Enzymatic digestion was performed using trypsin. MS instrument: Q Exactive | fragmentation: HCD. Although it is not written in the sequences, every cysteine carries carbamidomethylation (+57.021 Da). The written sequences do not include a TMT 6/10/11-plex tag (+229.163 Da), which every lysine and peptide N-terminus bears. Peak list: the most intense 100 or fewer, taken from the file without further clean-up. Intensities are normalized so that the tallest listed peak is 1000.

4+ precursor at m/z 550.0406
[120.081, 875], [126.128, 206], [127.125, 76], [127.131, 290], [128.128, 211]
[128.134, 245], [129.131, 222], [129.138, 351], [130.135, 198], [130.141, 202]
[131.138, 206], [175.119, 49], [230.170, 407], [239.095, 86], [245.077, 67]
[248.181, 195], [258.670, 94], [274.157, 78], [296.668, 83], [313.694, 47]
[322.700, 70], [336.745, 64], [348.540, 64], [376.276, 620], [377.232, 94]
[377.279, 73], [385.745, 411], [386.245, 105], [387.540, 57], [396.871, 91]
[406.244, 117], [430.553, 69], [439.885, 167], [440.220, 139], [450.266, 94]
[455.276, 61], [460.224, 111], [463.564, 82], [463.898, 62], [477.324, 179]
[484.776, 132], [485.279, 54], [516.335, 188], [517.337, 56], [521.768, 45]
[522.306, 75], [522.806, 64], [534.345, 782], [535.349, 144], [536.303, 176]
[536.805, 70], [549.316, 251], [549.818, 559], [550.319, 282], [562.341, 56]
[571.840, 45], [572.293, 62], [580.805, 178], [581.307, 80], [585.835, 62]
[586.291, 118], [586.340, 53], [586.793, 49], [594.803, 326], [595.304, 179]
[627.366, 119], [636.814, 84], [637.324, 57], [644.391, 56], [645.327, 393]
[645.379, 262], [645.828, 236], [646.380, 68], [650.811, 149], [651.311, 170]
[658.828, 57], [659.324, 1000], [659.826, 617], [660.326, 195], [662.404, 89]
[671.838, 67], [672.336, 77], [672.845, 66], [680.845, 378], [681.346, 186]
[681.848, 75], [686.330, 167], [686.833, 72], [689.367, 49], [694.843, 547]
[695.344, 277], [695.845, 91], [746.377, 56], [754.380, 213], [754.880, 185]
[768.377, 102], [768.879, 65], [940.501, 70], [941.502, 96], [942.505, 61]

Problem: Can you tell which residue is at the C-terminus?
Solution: The residue is lysine (K).

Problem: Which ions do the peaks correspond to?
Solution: 659.324 is b8^2, 120.081 is Imm-F, 534.345 is y3, 376.276 is y1, 659.826 is b8^2+i, 694.843 is b9^2, 385.745 is b4^2, 230.170 is cleaved tag, 129.138 is reporter, 594.803 is b7^2, 127.131 is reporter, 695.344 is b9^2+i, 645.379 is y4-NH3, 128.134 is reporter, 129.131 is reporter, 128.128 is reporter, 126.128 is reporter, 131.138 is reporter, 130.141 is reporter, 130.135 is reporter, 660.326 is b8^2+2i, 516.335 is y3-H2O, 595.304 is b7^2+i, 477.324 is y2, 651.311 is b8-NH3^2+i, 686.330 is b9-NH3^2, 439.885 is b8^3, 650.811 is b8-NH3^2, 535.349 is y3+i, 440.220 is b8^3+i, 586.291 is b7-NH3^2, 386.245 is b4^2+i, 768.377 is b10^2, 258.670 is y3-H2O^2, 450.266 is b5^2, 377.232 is b4-NH3^2, 695.845 is b9^2+2i, 396.871 is b7^3, 662.404 is y4, 463.564 is b9^3, 127.125 is reporter, 377.279 is y1+i, 686.833 is b9-NH3^2+i, 322.700 is y4-H2O^2, 646.380 is y4-NH3+i, 245.077 is int(DE), 768.879 is b10^2+i, 463.898 is b9^3+i, 517.337 is y3-H2O+i, 644.391 is y4-H2O, 586.793 is b7-NH3^2+i, 521.768 is b6-NH3^2

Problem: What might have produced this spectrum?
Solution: RRLDECEEAFQGTK
Reliability: 99%

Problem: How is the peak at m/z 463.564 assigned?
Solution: m/z 463.564: b9^3, the first 9 residues (RRLDECEEA), charge 3+.